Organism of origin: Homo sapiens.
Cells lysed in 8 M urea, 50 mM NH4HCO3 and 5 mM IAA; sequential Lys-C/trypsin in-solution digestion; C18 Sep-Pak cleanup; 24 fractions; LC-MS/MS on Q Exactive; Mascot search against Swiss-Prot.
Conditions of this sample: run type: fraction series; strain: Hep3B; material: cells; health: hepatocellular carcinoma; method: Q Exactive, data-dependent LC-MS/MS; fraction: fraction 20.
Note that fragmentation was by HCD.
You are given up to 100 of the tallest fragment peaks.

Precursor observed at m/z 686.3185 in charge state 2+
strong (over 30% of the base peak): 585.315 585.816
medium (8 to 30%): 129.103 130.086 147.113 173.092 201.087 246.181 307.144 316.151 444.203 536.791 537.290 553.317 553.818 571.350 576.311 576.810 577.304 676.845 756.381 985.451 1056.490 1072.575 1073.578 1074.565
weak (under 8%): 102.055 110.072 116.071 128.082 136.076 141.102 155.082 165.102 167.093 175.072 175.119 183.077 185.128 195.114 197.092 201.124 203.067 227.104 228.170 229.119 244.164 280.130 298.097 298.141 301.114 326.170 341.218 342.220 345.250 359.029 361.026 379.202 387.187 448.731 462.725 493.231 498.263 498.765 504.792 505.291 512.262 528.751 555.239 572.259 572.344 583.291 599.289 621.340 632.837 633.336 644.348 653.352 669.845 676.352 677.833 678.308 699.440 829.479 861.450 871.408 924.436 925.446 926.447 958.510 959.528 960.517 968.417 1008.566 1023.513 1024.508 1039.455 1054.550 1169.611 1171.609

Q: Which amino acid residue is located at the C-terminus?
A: Lysine, i.e. K.

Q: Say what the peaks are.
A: 147.113 [y1]; 307.144 [y2]; 444.203 [y3]; 572.259 [y4]; 756.381 [y6]; 871.408 [y7]; 985.451 [y8]; 493.231 [y8²⁺]; 1056.490 [y9]; 528.751 [y9²⁺]; 203.067 [b2]; 316.151 [b3]; 387.187 [b4]; 129.103 [y1-H2O]; 130.086 [y1-NH3]; 555.239 [y4-NH3]; 968.417 [y8-NH3]; 1039.455 [y9-NH3]; 298.141 [b3-H2O]; 175.072 [a2]; 301.114 [internal-AND]; 110.072 [imm H]

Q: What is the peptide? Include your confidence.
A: SDIANDALQHC(+57.02)K
Confidence in the match: near certain, 99%
Other candidates: none found

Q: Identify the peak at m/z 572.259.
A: The peak at m/z 572.259 is y4: the last 4 residues (QHCK), charge 1+.

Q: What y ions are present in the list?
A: y1, y2, y3, y4, y6, y7, y8 and y9.

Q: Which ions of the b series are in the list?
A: b2, b3 and b4.

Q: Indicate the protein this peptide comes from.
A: Transcription initiation factor TFIID subunit 10 (TAF10, Q12962), residues 164 to 175.